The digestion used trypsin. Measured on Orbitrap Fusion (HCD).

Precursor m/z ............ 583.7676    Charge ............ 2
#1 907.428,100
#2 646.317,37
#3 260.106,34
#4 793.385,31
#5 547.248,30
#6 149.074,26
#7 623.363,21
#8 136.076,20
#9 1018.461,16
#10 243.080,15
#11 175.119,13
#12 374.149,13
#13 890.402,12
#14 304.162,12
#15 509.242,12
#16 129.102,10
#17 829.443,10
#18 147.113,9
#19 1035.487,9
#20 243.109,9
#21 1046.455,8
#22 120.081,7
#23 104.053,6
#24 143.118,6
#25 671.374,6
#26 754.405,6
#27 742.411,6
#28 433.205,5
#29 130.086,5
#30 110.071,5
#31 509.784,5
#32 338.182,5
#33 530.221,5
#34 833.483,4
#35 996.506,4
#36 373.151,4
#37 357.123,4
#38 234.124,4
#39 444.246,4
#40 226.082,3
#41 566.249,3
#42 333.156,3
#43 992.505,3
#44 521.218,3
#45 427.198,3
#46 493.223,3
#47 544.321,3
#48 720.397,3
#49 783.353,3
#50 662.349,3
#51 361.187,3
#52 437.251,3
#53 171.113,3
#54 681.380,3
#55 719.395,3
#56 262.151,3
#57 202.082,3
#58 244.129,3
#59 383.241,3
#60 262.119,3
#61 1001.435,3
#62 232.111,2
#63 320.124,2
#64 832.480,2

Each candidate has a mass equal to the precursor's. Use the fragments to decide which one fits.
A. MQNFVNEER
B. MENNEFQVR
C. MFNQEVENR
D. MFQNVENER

A, which is MQNFVNEER.

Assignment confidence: secure, 99%
Fragment ions: {"175.119": "y1", "304.162": "y2", "433.205": "y3", "547.248": "y4", "646.317": "y5", "793.385": "y6", "907.428": "y7", "1035.487": "y8", "260.106": "b2", "374.149": "b3", "521.218": "b4", "530.221": "y4-NH3", "890.402": "y7-NH3", "1018.461": "y8-NH3", "509.242": "y8-H2O^2", "243.080": "b2-NH3", "357.123": "b3-NH3", "232.111": "a2", "493.223": "a4", "234.124": "int NF-CO", "243.109": "int QN", "262.119": "int NF", "361.187": "int NFV", "104.053": "Imm-M", "120.081": "Imm-F"}